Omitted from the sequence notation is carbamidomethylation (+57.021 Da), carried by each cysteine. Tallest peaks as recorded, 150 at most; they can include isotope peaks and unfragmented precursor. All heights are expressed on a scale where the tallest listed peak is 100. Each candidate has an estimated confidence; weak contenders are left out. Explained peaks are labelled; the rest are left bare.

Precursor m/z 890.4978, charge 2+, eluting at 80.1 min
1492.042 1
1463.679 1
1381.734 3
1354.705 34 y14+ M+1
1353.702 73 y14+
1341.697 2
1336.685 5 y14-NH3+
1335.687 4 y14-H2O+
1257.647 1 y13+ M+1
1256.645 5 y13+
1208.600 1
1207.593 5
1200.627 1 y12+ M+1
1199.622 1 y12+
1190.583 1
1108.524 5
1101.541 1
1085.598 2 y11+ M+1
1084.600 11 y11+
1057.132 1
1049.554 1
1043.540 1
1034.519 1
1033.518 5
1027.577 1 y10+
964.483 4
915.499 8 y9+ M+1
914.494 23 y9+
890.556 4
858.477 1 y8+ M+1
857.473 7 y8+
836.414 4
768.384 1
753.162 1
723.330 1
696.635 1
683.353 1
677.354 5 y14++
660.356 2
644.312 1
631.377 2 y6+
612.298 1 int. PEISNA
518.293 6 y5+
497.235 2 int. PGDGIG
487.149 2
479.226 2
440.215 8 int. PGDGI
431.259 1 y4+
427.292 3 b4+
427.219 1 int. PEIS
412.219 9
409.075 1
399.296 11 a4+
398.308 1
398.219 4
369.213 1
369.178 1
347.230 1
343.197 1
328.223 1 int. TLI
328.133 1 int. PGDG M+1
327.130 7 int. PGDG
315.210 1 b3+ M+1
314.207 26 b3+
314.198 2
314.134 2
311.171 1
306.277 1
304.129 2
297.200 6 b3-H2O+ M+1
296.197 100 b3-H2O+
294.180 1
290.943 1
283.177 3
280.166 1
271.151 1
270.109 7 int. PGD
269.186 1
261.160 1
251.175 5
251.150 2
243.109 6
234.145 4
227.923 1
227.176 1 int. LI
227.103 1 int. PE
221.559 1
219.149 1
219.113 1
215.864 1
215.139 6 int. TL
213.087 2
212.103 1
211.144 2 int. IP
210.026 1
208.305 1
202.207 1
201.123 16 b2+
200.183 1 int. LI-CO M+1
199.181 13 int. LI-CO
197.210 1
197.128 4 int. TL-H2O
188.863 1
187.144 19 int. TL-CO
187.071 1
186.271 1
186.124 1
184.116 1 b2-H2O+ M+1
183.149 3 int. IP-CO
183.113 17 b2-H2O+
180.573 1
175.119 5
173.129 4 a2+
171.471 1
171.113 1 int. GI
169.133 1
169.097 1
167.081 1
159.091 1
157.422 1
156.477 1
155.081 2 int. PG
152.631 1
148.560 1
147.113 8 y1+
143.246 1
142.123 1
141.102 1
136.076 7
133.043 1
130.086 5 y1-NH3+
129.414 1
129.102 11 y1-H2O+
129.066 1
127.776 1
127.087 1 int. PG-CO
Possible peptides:
1) VTLIPGDGIGPEISNAVK: 0.99
PTMs: none
Theoretical neutral mass: 1778.9778 Da
Precursor error: +1.8 ppm
Share of listed intensity explained: 76%
Bonds covered: 13 of 17
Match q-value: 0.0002
Order not fixed by the main ion series: V1-T2, P11-E12, N15-V17

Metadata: Proteins were digested with trypsin. The experiment used Q Exactive as its mass spectrometer.